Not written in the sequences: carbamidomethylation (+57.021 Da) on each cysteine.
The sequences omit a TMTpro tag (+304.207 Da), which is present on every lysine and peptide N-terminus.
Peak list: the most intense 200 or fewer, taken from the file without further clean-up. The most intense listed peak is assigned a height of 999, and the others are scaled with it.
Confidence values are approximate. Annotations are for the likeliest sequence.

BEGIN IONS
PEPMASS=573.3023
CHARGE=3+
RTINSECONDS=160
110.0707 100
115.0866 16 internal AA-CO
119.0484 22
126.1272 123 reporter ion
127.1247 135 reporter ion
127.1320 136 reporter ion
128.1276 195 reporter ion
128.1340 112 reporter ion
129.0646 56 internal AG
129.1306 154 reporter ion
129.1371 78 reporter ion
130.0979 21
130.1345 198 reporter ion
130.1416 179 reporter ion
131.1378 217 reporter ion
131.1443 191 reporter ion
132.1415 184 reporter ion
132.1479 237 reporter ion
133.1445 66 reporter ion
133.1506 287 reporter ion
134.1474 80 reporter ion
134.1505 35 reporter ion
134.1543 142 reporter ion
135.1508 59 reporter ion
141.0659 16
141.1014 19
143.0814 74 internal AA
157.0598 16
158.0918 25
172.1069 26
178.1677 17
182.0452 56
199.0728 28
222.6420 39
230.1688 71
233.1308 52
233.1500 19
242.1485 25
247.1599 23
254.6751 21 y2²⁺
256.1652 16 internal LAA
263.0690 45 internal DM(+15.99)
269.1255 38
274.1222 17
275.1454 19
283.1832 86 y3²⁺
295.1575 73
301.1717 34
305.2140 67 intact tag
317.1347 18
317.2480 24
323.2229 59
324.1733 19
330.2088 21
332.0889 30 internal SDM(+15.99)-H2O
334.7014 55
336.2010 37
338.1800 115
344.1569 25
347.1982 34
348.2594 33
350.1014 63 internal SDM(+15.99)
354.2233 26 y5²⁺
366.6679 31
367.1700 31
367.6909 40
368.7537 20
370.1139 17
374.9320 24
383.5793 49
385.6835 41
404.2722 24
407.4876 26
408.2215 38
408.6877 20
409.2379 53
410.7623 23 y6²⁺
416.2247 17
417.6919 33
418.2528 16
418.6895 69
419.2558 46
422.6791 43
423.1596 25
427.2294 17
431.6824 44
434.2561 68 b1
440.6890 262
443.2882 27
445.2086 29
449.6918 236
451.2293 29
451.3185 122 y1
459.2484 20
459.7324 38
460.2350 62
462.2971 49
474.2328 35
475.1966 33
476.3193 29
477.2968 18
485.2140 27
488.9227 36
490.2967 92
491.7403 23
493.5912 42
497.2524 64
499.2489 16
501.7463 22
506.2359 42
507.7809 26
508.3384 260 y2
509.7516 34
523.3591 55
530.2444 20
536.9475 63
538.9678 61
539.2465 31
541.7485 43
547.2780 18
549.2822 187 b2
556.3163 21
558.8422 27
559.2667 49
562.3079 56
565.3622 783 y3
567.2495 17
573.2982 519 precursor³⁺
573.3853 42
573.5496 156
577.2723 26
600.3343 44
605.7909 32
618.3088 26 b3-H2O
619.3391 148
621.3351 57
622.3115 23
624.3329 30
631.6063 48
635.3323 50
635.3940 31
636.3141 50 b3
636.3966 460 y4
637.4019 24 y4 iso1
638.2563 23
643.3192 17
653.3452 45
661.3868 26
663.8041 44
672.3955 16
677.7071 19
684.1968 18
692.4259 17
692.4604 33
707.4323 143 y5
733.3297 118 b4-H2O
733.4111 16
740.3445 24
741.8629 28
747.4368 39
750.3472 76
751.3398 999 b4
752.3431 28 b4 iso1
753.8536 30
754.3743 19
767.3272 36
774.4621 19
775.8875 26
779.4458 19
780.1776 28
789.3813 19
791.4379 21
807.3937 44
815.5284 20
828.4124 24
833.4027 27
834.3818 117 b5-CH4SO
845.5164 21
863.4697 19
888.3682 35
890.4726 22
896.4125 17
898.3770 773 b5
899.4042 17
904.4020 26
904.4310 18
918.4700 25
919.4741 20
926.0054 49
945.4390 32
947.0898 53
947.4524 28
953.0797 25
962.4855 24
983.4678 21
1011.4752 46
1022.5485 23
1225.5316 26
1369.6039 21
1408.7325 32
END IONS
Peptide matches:
1) EDSDM(+15.99)LAAGGK, high
Molecular formula: C59[13C]14H122N14[15N]4O26S
Monoisotopic mass: 1716.8849 Da
Matched intensity: 58%
Protein's organism: Homo sapiens
Residues the ladder does not order: none

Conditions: The sample originates from Homo sapiens. Experimental condition: run type: fraction series; material: spinal cord tissue; extract: high-pH reversed-phase peptide fraction; fraction: 55. Digestion: trypsin. The spectra come from Orbitrap Astral, and fragmentation was by HCD.